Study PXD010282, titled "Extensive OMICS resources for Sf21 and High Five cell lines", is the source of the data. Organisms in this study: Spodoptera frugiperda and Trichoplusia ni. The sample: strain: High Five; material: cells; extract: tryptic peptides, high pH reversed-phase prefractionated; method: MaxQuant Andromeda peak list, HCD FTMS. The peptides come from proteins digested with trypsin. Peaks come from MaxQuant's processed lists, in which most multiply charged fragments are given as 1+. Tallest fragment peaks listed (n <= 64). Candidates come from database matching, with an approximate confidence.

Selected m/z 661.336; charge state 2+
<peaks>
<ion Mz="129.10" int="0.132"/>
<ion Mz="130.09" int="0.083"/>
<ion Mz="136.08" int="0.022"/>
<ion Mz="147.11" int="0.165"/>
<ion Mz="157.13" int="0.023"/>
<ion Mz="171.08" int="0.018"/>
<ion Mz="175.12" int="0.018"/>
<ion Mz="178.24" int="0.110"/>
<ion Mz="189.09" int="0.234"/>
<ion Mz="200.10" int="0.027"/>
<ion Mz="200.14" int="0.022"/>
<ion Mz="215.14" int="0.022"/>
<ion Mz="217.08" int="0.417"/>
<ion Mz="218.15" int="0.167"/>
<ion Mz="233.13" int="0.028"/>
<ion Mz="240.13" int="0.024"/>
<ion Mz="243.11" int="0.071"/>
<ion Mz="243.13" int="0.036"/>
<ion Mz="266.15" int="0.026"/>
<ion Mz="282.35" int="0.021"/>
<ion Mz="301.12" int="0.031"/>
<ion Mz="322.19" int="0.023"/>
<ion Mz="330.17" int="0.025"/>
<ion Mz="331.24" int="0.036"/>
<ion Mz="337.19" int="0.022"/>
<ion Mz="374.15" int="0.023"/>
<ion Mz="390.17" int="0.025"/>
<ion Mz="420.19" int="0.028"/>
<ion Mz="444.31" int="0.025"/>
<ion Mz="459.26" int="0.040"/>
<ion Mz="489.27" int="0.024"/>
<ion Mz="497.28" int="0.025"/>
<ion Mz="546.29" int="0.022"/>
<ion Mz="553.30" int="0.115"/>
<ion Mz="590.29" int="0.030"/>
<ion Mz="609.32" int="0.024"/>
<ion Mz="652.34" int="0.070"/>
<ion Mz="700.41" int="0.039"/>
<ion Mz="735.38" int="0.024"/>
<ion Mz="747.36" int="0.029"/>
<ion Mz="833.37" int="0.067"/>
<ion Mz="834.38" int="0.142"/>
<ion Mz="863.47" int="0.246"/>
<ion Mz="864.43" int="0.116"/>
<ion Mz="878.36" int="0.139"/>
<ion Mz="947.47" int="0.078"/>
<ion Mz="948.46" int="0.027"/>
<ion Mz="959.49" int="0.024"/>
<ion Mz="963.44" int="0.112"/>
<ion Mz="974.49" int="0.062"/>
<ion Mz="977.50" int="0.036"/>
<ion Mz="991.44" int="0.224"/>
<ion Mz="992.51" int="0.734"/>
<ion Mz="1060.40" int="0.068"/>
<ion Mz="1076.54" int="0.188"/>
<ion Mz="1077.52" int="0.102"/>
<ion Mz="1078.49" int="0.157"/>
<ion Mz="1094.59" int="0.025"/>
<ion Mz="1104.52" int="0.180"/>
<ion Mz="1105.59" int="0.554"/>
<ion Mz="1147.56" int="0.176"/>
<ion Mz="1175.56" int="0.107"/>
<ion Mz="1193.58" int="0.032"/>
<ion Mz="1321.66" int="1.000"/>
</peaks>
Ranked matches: not identified
Precursor neutral mass: 1320.657 Da